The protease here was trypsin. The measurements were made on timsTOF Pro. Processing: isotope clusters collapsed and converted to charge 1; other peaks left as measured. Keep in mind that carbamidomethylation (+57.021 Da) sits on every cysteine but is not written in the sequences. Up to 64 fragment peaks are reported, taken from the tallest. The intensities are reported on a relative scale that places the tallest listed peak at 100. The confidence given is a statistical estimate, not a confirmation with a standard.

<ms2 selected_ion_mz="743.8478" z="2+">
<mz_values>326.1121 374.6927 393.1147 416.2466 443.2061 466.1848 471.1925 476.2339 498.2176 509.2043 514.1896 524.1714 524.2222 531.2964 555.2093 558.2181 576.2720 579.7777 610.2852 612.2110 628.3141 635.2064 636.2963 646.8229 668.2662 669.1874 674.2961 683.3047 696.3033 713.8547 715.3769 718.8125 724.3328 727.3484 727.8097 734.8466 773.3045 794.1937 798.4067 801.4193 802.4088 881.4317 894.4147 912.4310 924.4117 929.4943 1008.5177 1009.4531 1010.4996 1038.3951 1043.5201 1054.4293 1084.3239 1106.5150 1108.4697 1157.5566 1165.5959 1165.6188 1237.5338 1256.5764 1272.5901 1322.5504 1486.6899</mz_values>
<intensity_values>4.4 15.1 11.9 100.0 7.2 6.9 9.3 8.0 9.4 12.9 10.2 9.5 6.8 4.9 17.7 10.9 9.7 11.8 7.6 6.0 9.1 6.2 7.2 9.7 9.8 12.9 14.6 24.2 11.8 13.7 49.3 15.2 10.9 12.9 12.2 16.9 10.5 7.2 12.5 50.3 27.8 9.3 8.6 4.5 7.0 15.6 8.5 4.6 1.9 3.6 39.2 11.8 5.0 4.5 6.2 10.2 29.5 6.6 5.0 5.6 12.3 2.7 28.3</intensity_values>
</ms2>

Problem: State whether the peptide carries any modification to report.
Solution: No, there is none to report.

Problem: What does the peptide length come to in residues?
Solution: Number of residues: 14.

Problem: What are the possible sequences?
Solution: NTNNNQSPSNPATK
Confidence: 99%

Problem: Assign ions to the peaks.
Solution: y4 416.25 | int. NNNQ 471.19 | b5 558.22 | y12(2+) 636.30 | b6-H2O 668.27 | prec-H2O(2+) 734.85 | b7 773.30 | y8 801.42 | y9-NH3 912.43 | y10 1043.52 | b10-NH3 1054.43 | y11 1157.56 | b13-H2O 1322.55

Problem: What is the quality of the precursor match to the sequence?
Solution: The error is +0.2 ppm relative to the theoretical m/z of 743.8477.

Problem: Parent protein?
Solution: A-kinase anchor protein 4 (Akap4, Q60662), residues 184 to 197 (other genes whose proteins hold it: 1).

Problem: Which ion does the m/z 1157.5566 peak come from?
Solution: m/z 1157.5566 represents y11, namely the last 11 residues (NNQSPSNPATK), charge 1+.